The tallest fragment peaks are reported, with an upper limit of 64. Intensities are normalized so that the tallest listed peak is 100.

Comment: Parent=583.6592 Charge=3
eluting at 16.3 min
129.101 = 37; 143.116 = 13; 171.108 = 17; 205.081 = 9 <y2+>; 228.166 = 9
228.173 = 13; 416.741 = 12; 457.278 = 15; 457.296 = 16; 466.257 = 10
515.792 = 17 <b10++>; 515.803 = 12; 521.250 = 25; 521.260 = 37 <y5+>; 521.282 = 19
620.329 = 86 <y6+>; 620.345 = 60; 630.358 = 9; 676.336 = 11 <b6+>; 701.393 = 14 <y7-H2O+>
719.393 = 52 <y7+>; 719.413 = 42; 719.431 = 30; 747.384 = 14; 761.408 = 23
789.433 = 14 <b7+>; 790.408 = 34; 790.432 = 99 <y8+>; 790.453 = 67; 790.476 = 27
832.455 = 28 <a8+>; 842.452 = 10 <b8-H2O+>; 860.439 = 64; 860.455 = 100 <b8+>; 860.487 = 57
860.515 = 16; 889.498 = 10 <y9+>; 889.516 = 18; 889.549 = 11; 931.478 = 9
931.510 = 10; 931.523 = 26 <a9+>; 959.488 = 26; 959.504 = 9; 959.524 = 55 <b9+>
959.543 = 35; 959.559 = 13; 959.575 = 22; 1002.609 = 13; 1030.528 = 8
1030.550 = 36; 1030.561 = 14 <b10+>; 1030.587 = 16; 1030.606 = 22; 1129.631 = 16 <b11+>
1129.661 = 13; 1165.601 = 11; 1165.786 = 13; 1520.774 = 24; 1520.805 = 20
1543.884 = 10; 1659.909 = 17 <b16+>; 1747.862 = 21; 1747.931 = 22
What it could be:
#1 TPEKGYLAVAVVKTSDA, 99%
Molecular formula: C78H129N19O26; Monoisotopic mass: 1747.9356 Da; Error: +11.5 ppm; Share of listed intensity explained: 38%; Bond coverage: 9 of 16; Protein: Serotransferrin (TF, Q29443); Location: 444-460; Organism: Bos taurus; Neutral mass: 1747.956 Da; Order not fixed by the main ion series: T1-Y6, K13-S15

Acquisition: Sample: Homo sapiens. Recorded for this sample: run type: fraction series; strain: IHW09075; material: HLA-homozygous B lymphoblastoid cells; medium: RPMI with 15% fetal bovine serum and sodium pyruvate; extract: HLA-DQ-bound peptides (SPVL3 antibody affinity eluate); fraction: RP-HPLC fraction 20. No enzymatic digestion preceded the measurement of these peptides. Instrument for these spectra: TripleTOF 5600.